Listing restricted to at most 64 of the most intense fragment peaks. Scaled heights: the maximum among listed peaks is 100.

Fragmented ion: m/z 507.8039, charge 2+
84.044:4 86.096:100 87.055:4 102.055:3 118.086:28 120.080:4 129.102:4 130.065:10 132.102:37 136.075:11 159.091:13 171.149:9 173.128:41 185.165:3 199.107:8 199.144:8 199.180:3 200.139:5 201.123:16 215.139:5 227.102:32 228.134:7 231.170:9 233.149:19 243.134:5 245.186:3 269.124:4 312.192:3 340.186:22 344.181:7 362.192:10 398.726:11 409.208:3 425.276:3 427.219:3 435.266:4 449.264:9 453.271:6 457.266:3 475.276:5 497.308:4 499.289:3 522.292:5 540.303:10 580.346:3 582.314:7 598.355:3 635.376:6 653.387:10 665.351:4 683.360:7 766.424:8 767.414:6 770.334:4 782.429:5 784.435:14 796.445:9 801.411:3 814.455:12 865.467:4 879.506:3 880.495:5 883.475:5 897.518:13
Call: VVLNATWLV
Posterior probability: 0.99
Calculated monoisotopic mass: 1013.5910 Da
Mass error: +2.2 ppm
Intensity explained: 37%
Bonds covered: 5 of 8
Protein's organism: Homo sapiens
Precursor neutral mass: 1013.593 Da
Residues the ladder does not order: L3-A5
Ion assignments:
84.044 4 n/a
86.096 100 imm(L/I)
87.055 4 imm(N)
102.055 3 n/a
118.086 28 y_1
120.080 4 n/a
129.102 4 n/a
130.065 10 n/a
132.102 37 n/a
136.075 11 n/a
159.091 13 imm(W)
171.149 9 a_2
173.128 41 n/a
185.165 3 n/a
199.107 8 n/a
199.144 8 b_2
199.180 3 n/a
200.139 5 n/a
201.123 16 n/a
215.139 5 n/a
227.102 32 n/a
228.134 7 n/a
231.170 9 y_2
233.149 19 n/a
243.134 5 n/a
245.186 3 n/a
269.124 4 n/a
312.192 3 n/a
340.186 22 n/a
344.181 7 n/a
362.192 10 n/a
398.726 11 n/a
409.208 3 n/a
425.276 3 n/a
427.219 3 n/a
435.266 4 n/a
449.264 9 n/a
453.271 6 n/a
457.266 3 n/a
475.276 5 n/a
497.308 4 b_5
499.289 3 p-NH3^2+
522.292 5 n/a
540.303 10 n/a
580.346 3 b_6-H2O
582.314 7 n/a
598.355 3 b_6
635.376 6 n/a
653.387 10 n/a
665.351 4 n/a
683.360 7 n/a
766.424 8 b_7-H2O
767.414 6 b_7-NH3
770.334 4 n/a
782.429 5 n/a
784.435 14 b_7
796.445 9 n/a
801.411 3 n/a
814.455 12 n/a
865.467 4 n/a
879.506 3 b_8-H2O
880.495 5 b_8-NH3
883.475 5 n/a
897.518 13 b_8
Probable second peptide in the scan: SLPEIIETL [z=2] - 132.102 (y_1), 201.123 (b_2), 233.149 (y_2), 362.192 (y_3), 427.219 (b_4), 475.276 (y_4), 540.303 (b_5), 653.387 (b_6), 782.429 (b_7), 814.455 (y_7), 883.475 (b_8)

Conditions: In terms of species, the sample is from Homo sapiens. Recorded for this sample: run type: fraction series; strain: SK-N-MC expressing HLA-A*02:01; material: cells; health: Ewing sarcoma; treatment: interferon gamma; dose: 100 IU/mL; time: 24 h; extract: HLA class I peptides (bb7.2 immunoprecipitation); fraction: 5. The workflow contained no protease digestion step. Spectra from Orbitrap Fusion, fragmentation method HCD.